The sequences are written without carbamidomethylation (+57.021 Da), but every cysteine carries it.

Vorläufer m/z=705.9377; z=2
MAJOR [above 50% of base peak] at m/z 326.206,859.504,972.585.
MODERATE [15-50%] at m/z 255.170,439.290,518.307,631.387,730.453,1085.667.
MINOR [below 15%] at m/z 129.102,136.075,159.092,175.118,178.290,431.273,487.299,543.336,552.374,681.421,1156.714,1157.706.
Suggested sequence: [+27.9949]-LIALLEVLSQKR
Match probability: 90%
Mods: formylation on the N-terminus | Theoretical neutral mass: 1409.8606 Da | Matched intensity: 89% | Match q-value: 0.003 | Precursor neutral mass: 1409.861 Da | Order not shown by the fragments: L1-I2, Q10-K11
What each peak is:
mz,ion
175.118,y1
255.170,b2
326.206,b3
431.273,y3
439.290,b4
518.307,y4
543.336,y9^2
552.374,b5
631.387,y5
681.421,b6
730.453,y6
859.504,y7
972.585,y8
1085.667,y9
1156.714,y10

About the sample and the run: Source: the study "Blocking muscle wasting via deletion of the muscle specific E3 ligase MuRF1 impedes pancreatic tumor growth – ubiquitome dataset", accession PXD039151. The sample was sourced from Mus musculus. Sample conditions: material: tibialis anterior muscle (pooled); extract: diGly (K-ε-GG) ubiquitin remnant peptide enrichment. enzyme=trypsin. How were the spectra acquired? On Orbitrap Fusion Lumos, using HCD.